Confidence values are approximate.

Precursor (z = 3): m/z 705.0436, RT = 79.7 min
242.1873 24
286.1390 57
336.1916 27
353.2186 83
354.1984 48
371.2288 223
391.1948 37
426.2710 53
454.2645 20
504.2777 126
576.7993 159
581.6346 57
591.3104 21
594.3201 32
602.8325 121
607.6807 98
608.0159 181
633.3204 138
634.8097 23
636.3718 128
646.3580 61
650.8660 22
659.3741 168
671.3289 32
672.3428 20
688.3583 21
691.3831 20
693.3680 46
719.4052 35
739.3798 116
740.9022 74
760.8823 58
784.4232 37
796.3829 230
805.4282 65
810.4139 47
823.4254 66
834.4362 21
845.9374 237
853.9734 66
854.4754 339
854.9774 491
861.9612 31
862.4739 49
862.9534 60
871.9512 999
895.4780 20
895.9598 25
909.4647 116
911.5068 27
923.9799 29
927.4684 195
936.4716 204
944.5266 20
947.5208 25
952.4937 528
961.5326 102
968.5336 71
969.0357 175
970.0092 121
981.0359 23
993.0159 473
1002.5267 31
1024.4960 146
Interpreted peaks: 242.1873 b2 | 353.2186 b3-18 | 354.1984 b3-17 | 371.2288 b3 | 391.1948 y3 | 454.2645 internal PLDK | 504.2777 y4 | 576.7993 y9^2 | 581.6346 y15^3 | 591.3104 internal PPAPLD | 594.3201 b11-17^2 | 602.8325 b11^2 | 633.3204 y5 | 636.3718 b6 | 650.8660 b12-17^2 | 659.3741 b12^2 | 739.3798 y12^2 | 740.9022 b13^2 | 796.3829 y6 | 805.4282 b14^2 | 823.4254 y14^2 | 861.9612 b15^2 | 862.9534 y15-18^2 | 871.9512 y15^2 | 909.4647 y7 | 927.4684 y16-18^2 | 936.4716 y16^2 | 961.5326 b9 | 970.0092 b17^2 | 993.0159 y17^2 | 1024.4960 y8
Rank 1: KLEPPAPLDKDLYELTDR
Confidence: very strong
Not ruled out: n/a
Mods: none; Molecular formula: C95H153N23O31; Share of listed intensity explained: 60%; Bonds covered: 13 of 17; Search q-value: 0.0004; Order not shown by the fragments: P5-A6, P7-D9, T16-D17

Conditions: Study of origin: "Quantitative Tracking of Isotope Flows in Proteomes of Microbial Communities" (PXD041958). The proteins were cleaved with trypsin. Acquisition details: instrument LTQ Orbitrap Velos, fragmentation CID.